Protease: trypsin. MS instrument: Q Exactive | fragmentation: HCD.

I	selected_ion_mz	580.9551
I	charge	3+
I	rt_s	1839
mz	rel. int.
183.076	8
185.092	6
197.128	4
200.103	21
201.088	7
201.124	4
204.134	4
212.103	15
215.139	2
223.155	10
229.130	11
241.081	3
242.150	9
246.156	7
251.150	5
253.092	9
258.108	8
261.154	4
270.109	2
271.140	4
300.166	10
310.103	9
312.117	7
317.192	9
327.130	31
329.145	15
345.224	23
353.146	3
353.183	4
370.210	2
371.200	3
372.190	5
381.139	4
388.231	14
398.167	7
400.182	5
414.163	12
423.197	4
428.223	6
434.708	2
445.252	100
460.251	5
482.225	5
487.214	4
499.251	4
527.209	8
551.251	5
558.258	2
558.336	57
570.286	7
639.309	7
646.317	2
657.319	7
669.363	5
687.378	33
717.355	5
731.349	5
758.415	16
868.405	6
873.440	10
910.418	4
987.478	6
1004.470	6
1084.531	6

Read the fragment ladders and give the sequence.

The neutral mass calculated from the precursor m/z 580.9551 and charge 3+ is 1739.843 Da.

Series: y; read from: C-terminus; start: water plus a proton (19.018):
y2 246.156: +227.138 = tentatively A + R, or L/I + N, or Q + V, order unknown
y3 317.192: +71.036 = A
y4 388.231: +71.039 = A
y5 445.252: +57.021 = G
y6 558.336: +113.084 = L/I
y7 687.378: +129.042 = E
y8 758.415: +71.037 = A
y9 873.440: +115.025 = D
y10 987.478: +114.038 = N
y11 1084.531: +97.053 = P
Subtract the last y ion from the whole peptide (MH+): 656.32 = unidentified residues

Reading from the N-terminal end, the b series starts at a proton (1.007):
b ion 242.150: +241.143 = tentatively L/I + Q, order unknown
b ion 370.210: +128.060 = Q
b ion 499.251: +129.041 = E
b ion 570.286: +71.035 = A
b ion 657.319: +87.033 = S
b ion 868.405: +211.086 = tentatively N + P, order unknown

Sequence with mass gaps: {241.143}QEASPNDAELGAA{227.138}. Any L could be I.

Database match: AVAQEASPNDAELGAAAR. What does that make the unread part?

AVA accounts for the 241.143 gap (calc. 241.143).
AR accounts for the 227.138 gap (calc. 227.138).
Peptide mass: 1739.844 Da (calculated).

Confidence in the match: 99%
Peak labels: y2 (246.156) | y3 (317.192) | y4 (388.231) | y5 (445.252) | y6 (558.336) | y7 (687.378) | y8 (758.415) | y9 (873.440) | y10 (987.478) | y11 (1084.531) | b3 (242.150) | b4 (370.210) | b5 (499.251) | b6 (570.286) | b7 (657.319) | b9 (868.405) | y2-17 (229.130) | y3-17 (300.166) | y4-17 (371.200) | y5-17 (428.223) | y7-18 (669.363) | b4-17 (353.183) | b5-17 (482.225) | b7-18 (639.309) | internal-EA-18 (183.076) | internal-SP (185.092) | internal-AQ (200.103) | internal-EA (201.088) | internal-PN (212.103) | internal-QE (258.108) | internal-GAAA (271.140) | internal-PND (327.130) | internal-AQE (329.145) | internal-PNDA (398.167) | internal-AQEA (400.182) | internal-SPND (414.163) | internal-PNDAE (527.209)